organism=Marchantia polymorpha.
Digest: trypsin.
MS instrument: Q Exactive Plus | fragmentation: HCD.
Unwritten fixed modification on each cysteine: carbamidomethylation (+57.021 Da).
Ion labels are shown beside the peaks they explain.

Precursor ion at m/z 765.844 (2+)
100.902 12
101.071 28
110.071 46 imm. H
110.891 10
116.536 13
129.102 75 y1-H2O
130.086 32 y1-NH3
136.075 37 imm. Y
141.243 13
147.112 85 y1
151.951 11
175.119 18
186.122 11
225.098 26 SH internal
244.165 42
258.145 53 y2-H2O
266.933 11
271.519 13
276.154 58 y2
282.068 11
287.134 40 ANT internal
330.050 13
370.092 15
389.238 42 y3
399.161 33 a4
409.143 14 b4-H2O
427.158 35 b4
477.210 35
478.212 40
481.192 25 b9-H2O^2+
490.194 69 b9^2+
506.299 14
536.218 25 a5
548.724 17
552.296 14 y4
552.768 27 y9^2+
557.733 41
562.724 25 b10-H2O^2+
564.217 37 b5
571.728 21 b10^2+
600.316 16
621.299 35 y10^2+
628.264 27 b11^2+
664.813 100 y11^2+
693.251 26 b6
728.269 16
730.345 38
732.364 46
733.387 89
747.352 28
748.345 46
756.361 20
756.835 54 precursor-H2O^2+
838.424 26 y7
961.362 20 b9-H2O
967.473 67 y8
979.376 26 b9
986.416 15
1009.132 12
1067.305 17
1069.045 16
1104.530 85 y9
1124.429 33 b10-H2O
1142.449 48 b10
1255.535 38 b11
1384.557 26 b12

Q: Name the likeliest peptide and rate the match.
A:
1. SDSHHEANTYLEK (99%)

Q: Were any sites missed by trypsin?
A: No missed sites.

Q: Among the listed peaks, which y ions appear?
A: y1, y2, y3, y4, y7, y8, y9, y10 and y11.

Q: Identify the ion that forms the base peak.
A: The annotation at m/z 664.813 is y11^2+, which stands for the last 11 residues (SHHEANTYLEK), charge 2+.